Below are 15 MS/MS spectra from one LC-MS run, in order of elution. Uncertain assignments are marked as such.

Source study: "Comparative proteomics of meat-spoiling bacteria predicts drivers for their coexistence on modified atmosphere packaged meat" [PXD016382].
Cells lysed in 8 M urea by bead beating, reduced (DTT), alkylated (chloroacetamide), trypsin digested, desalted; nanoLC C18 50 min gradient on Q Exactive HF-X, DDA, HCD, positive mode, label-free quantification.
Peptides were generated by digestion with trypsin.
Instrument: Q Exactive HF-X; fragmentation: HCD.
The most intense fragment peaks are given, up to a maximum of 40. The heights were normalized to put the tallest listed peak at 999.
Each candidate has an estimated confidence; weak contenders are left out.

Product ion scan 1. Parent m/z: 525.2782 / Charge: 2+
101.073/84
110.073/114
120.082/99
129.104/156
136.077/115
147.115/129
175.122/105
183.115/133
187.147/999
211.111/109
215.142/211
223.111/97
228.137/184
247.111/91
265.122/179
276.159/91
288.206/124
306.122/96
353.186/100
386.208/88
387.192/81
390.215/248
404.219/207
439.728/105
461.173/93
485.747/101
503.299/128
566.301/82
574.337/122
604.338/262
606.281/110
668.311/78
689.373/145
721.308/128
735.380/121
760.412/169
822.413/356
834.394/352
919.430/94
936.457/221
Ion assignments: 147.12 is y_1 | 276.16 is y_2 | 404.22 is y_3 | 604.34 is y_5 | 735.38 is y_6 | 822.41 is y_7 | 936.46 is y_8 | 228.14 is b_2 | 129.10 is y_1-H2O | 386.21 is y_3-H2O | 387.19 is y_3-NH3 | 919.43 is y_8-NH3 | 211.11 is b_2-NH3 | 101.07 is imm(Q)
Hits:
1. INSMSIQEK: 0.90
Theoretical neutral mass: 1048.5223 Da | Residues whose order the peaks leave open: S5-I6

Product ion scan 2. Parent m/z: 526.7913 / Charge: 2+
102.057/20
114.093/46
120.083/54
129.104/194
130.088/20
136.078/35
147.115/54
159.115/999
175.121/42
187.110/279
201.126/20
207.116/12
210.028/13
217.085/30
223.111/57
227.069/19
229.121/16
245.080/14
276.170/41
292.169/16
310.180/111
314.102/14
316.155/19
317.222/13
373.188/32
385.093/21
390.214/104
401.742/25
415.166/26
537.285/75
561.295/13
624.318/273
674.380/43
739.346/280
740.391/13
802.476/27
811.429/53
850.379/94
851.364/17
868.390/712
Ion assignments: 147.12 is y_1 | 317.22 is y_3 | 561.30 is y_5 | 674.38 is y_6 | 802.48 is y_7 | 401.74 is y_7^2+ | 129.10 is y_1-H2O | 130.09 is y_1-NH3 | 201.13 is y_2-NH3 | 223.11 is a_2 | 102.06 is imm(E) | 136.08 is imm(Y)
Hits:
1. SYKLEDVAK: 0.90
Theoretical neutral mass: 1051.5550 Da | Residues whose order the peaks leave open: S1-Y2, E5-D6, V7-A8
Likely co-fragmented peptide: SVEDSFNTR, charge 2, m/z 527.75; its peaks: 175.12 is y_1 | 187.11 is b_2 | 276.17 is y_2 | 316.16 is b_3 | 390.21 is y_3 | 537.29 is y_4 | 624.32 is y_5 | 739.35 is y_6 | 868.39 is y_7

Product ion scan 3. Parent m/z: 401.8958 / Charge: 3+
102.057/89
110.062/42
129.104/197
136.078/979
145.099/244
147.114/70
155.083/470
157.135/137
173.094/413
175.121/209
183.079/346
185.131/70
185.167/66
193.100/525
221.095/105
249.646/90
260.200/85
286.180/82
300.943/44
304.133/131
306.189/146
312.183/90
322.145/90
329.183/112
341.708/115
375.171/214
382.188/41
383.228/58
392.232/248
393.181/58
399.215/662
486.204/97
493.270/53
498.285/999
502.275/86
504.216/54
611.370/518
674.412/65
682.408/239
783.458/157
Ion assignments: 147.11 is y_1 | 173.09 is b_2 | 155.08 is b_2-H2O | 145.10 is a_2 | 102.06 is imm(E)
Hits:
1. ATQDALESLKK: 0.60

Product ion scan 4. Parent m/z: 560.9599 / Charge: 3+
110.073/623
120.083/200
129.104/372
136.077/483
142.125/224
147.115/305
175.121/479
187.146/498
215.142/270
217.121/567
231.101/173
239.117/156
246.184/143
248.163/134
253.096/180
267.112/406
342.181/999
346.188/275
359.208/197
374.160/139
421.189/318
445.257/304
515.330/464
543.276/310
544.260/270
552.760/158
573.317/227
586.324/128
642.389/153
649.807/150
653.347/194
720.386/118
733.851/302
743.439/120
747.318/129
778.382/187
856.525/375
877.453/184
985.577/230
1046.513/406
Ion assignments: 147.12 is y_1 | 248.16 is y_2 | 586.32 is b_6 | 136.08 is imm(Y)
Hits:
1. KALTGDTSDNYPGITK: 0.60

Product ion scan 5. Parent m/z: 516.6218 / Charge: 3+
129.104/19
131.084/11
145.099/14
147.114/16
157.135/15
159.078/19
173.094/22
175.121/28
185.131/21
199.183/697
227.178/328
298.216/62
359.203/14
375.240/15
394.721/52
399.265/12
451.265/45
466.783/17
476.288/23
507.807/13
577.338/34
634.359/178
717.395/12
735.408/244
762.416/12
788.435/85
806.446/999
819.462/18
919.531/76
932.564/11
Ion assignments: 147.11 is y_1 | 819.46 is y_8 | 466.78 is y_9^2+ | 159.08 is b_2 | 131.08 is a_2
Hits:
1. TGEQVTLSSDAALKK: 0.90
Theoretical neutral mass: 1546.8203 Da | Residues whose order the peaks leave open: T1-G2, E3-T6, S8-K14

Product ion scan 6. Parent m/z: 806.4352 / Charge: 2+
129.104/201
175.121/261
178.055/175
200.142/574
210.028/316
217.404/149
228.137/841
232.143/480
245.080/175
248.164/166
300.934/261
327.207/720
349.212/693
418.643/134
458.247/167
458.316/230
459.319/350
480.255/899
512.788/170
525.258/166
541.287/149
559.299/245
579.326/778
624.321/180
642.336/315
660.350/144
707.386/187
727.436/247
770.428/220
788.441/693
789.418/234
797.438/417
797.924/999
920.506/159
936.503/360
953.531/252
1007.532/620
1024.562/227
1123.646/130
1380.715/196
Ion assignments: 175.12 is y_1 | 232.14 is y_2 | 727.44 is y_6 | 953.53 is y_8 | 1024.56 is y_9 | 512.79 is y_9^2+ | 1123.65 is y_10 | 1380.72 is b_13 | 936.50 is y_8-NH3 | 1007.53 is y_9-NH3 | 797.44 is parent-H2O^2+ | 797.92 is parent-NH3^2+
Hits:
1. NSSSLVAPEPLREGR: 0.90
Theoretical neutral mass: 1610.8376 Da | Residues whose order the peaks leave open: N1-L5, P8-E9, P10-E13

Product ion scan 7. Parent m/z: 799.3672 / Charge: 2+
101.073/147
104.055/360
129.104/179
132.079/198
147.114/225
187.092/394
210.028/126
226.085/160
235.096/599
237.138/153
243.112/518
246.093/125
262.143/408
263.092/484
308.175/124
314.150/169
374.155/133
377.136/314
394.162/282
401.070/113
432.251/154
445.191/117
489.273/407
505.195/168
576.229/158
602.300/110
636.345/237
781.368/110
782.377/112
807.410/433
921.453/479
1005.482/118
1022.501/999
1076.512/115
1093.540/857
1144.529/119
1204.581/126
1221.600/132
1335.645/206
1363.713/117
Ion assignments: 147.11 is y_1 | 262.14 is y_2 | 432.25 is y_4 | 489.27 is y_5 | 636.35 is y_6 | 807.41 is y_8 | 921.45 is y_9 | 1022.50 is y_10 | 1093.54 is y_11 | 1221.60 is y_12 | 1335.65 is y_13 | 263.09 is b_2 | 377.14 is b_3 | 505.20 is b_4 | 576.23 is b_5 | 129.10 is y_1-H2O | 1005.48 is y_10-NH3 | 1076.51 is y_11-NH3 | 1204.58 is y_12-NH3 | 602.30 is y_12-H2O^2+ | 235.10 is a_2 | 243.11 is internal NQ | 246.09 is internal MN | 314.15 is internal NQA | 374.16 is internal MNQ | 445.19 is internal MNQA | 101.07 is imm(Q) | 104.06 is imm(M)
Hits:
1. MMNQATNGNFGGIDK: 0.99
Theoretical neutral mass: 1596.7025 Da | Residues whose order the peaks leave open: G8-N9, G12-I13

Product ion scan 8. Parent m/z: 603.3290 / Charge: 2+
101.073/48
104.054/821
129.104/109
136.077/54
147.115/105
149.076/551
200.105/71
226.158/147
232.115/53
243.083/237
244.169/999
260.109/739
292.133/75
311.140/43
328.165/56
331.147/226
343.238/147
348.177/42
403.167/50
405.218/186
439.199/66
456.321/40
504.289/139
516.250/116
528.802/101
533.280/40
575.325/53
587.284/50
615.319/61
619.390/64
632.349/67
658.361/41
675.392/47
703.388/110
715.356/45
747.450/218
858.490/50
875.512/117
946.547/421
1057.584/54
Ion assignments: 147.12 is y_1 | 244.17 is y_2 | 343.24 is y_3 | 456.32 is y_4 | 619.39 is y_5 | 747.45 is y_7 | 875.51 is y_8 | 946.55 is y_9 | 260.11 is b_2 | 331.15 is b_3 | 129.10 is y_1-H2O | 226.16 is y_2-H2O | 858.49 is y_8-NH3 | 1057.58 is y_10-NH3 | 243.08 is b_2-NH3 | 232.12 is a_2 | 200.11 is internal QA | 292.13 is internal GAY | 328.17 is internal QAQ | 405.22 is internal GAYL | 101.07 is imm(Q) | 104.05 is imm(M) | 136.08 is imm(Y)
Hits:
1. MQAQGAYLVPK: 0.99
Theoretical neutral mass: 1204.6274 Da | Residues whose order the peaks leave open: M1-Q2, G5-A6

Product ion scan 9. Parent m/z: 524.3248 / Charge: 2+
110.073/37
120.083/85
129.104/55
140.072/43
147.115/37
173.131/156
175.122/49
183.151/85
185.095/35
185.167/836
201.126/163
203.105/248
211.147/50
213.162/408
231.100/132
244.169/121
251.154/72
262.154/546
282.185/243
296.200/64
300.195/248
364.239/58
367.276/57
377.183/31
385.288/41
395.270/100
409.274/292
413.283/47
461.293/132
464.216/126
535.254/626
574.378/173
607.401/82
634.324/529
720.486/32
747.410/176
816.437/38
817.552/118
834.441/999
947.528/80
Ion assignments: 147.12 is y_1 | 244.17 is y_2 | 607.40 is y_5 | 720.49 is y_6 | 409.27 is y_7^2+ | 231.10 is b_2 | 129.10 is y_1-H2O | 203.11 is a_2 | 110.07 is imm(H)
Hits:
1. TEPIIHIPK: 0.90
Theoretical neutral mass: 1046.6124 Da | Residues whose order the peaks leave open: T1-E2, I5-I7
Likely co-fragmented peptide: VLSLVASDSR, charge 2, m/z 523.80; its peaks: 175.12 is y_1 | 213.16 is b_2 | 262.15 is y_2 | 300.20 is b_3 | 377.18 is y_3 | 413.28 is b_4 | 464.22 is y_4 | 535.25 is y_5 | 634.32 is y_6 | 747.41 is y_7 | 834.44 is y_8 | 947.53 is y_9

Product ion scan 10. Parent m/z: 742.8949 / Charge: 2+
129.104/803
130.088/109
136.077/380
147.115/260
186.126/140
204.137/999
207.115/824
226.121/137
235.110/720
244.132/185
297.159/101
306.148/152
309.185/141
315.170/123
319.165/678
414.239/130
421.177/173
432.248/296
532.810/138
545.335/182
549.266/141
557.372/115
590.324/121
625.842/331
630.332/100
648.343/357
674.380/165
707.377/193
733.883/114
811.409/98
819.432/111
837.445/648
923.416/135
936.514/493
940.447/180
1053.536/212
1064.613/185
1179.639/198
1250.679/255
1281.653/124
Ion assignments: 147.12 is y_1 | 204.14 is y_2 | 319.17 is y_3 | 432.25 is y_4 | 545.34 is y_5 | 674.38 is y_6 | 837.45 is y_7 | 936.51 is y_8 | 1064.61 is y_9 | 532.81 is y_9^2+ | 1179.64 is y_10 | 590.32 is y_10^2+ | 1250.68 is y_11 | 625.84 is y_11^2+ | 707.38 is y_12^2+ | 235.11 is b_2 | 306.15 is b_3 | 421.18 is b_4 | 648.34 is b_6 | 811.41 is b_7 | 940.45 is b_8 | 1053.54 is b_9 | 1281.65 is b_11 | 129.10 is y_1-H2O | 130.09 is y_1-NH3 | 186.13 is y_2-H2O | 414.24 is y_4-H2O | 819.43 is y_7-H2O | 630.33 is b_6-H2O | 207.12 is a_2 | 733.88 is parent-H2O^2+ | 244.13 is internal DK | 315.17 is internal ADK | 136.08 is imm(Y)
Hits:
1. AYADKVYEIIDGK: 0.99
Theoretical neutral mass: 1483.7559 Da | Residues whose order the peaks leave open: none

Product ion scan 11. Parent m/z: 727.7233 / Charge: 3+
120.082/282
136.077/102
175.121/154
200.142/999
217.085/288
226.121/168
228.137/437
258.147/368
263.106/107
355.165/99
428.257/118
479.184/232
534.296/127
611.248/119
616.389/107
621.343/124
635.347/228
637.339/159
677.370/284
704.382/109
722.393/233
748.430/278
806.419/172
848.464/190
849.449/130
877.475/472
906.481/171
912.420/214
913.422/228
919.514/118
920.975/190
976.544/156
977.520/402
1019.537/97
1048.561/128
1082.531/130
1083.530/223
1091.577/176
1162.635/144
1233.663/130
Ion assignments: 175.12 is y_1 | 677.37 is y_5 | 806.42 is y_6 | 1162.64 is y_10 | 1233.66 is y_11 | 920.98 is y_17^2+ | 977.52 is y_18^2+ | 228.14 is b_2 | 1019.54 is b_10 | 200.14 is a_2 | 258.15 is internal GSL | 136.08 is imm(Y)
Hits:
1. NIIGGDIHQAGSLVEPEYLR: 0.90
Theoretical neutral mass: 2180.1226 Da | Residues whose order the peaks leave open: N1-I2, G4-Q9, G11-V14, P16-L19
Likely co-fragmented peptide: TDFDVELTSAGTAK, charge 2, m/z 727.86; its peaks: 217.09 is b_2 | 479.18 is b_4 | 534.30 is y_6 | 635.35 is y_7 | 748.43 is y_8 | 877.48 is y_9 | 976.54 is y_10 | 1091.58 is y_11

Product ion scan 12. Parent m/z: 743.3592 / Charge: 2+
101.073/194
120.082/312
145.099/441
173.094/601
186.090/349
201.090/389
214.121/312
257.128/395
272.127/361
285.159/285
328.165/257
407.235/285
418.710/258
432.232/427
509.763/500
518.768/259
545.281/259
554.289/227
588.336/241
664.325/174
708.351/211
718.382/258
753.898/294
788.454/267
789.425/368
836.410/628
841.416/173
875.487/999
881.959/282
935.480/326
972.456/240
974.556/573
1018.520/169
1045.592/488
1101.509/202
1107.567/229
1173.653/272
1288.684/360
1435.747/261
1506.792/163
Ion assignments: 407.24 is y_3 | 841.42 is y_7 | 972.46 is y_8 | 1101.51 is y_9 | 201.09 is b_2 | 272.13 is b_3 | 173.09 is a_2 | 120.08 is imm(F)
Hits:
1. AEALEMFATDPYK: 0.99
Theoretical neutral mass: 1484.6857 Da | Residues whose order the peaks leave open: A1-E2, F7-D10, P11-K13
Likely co-fragmented peptide: ATGGVHNAQVTAVNAAAFDQAVSSLRPMGK, charge 4, m/z 742.89; its peaks: 432.23 is y_4 | 588.34 is y_5 | 708.35 is b_8 | 788.45 is y_7 | 836.41 is b_9 | 875.49 is y_8 | 935.48 is b_10 | 974.56 is y_9 | 1045.59 is y_10 | 1107.57 is b_12 | 1173.65 is y_11 | 1288.68 is y_12 | 1435.75 is y_13 | 1506.79 is y_14

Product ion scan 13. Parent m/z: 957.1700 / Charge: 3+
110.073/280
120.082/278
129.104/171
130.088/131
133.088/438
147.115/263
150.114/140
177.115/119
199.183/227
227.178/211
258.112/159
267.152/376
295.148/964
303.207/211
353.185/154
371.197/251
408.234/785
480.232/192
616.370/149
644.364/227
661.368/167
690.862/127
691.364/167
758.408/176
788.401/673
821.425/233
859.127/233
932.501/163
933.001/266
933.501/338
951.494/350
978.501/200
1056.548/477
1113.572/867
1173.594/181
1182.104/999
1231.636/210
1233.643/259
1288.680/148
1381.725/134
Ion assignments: 147.12 is y_1 | 303.21 is y_3 | 661.37 is y_11^2+ | 978.50 is y_16^2+ | 1056.55 is y_18^2+ | 1113.57 is y_19^2+ | 1182.10 is y_20^2+ | 1231.64 is y_21^2+ | 821.43 is y_21^3+ | 859.13 is y_22^3+ | 295.15 is b_2 | 408.23 is b_3 | 644.36 is b_5 | 758.41 is b_6 | 129.10 is y_1-H2O | 130.09 is y_1-NH3 | 1173.59 is y_20-NH3^2+ | 371.20 is b_6-NH3^2+ | 267.15 is a_2 | 616.37 is a_5 | 951.49 is parent-NH3^3+ | 110.07 is imm(H) | 120.08 is imm(F)
Hits:
1. FFLVHNGVIENYDELRDTYLQGVK: 0.90
Theoretical neutral mass: 2868.4446 Da | Residues whose order the peaks leave open: G7-V8, I9-D13, E14-Q21, G22-V23

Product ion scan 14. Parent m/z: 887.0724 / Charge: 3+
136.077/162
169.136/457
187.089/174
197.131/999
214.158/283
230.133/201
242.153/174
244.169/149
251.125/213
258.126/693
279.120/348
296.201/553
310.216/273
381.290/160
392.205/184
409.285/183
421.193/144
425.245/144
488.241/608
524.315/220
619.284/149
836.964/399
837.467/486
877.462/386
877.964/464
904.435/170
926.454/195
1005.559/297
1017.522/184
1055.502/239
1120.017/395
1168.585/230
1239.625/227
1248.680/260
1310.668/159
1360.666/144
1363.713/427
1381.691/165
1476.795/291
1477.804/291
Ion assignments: 244.17 is y_2 | 1120.02 is y_20^2+ | 258.13 is b_2 | 421.19 is b_3 | 1360.67 is b_12 | 230.13 is a_2 | 136.08 is imm(Y)
Hits:
1. AWYPVDAIDESIHEIDDDDDTPK: 0.60
Likely co-fragmented peptide: VPVIDGSVTELTATLEK, charge 2, m/z 886.50; its peaks: 197.13 is b_2 | 296.20 is b_3 | 409.29 is b_4 | 524.32 is b_5 | 1005.56 is y_9 | 1248.68 is y_12 | 1363.71 is y_13 | 1476.80 is y_14

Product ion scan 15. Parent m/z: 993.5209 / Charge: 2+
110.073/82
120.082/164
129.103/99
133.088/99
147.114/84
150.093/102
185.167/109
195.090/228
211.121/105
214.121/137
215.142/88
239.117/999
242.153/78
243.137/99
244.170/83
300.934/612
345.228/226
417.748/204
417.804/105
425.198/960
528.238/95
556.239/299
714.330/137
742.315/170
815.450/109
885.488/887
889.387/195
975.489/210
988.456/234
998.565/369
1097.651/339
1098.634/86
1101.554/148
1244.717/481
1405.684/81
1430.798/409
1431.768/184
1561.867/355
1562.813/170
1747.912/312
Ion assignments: 345.23 is y_3 | 885.49 is y_8 | 998.57 is y_9 | 1097.65 is y_10 | 1244.72 is y_11 | 1430.80 is y_12 | 1561.87 is y_13 | 1747.91 is y_14 | 239.12 is b_2 | 425.20 is b_3 | 556.24 is b_4 | 742.32 is b_5 | 889.39 is b_6 | 988.46 is b_7 | 1101.55 is b_8 | 211.12 is a_2 | 714.33 is a_5 | 242.15 is internal QL | 110.07 is imm(H) | 120.08 is imm(F)
Hits:
1. THWMWFVLPQLSDLGR: 0.99
Theoretical neutral mass: 1984.9982 Da | Residues whose order the peaks leave open: T1-H2, P9-D13, L14-R16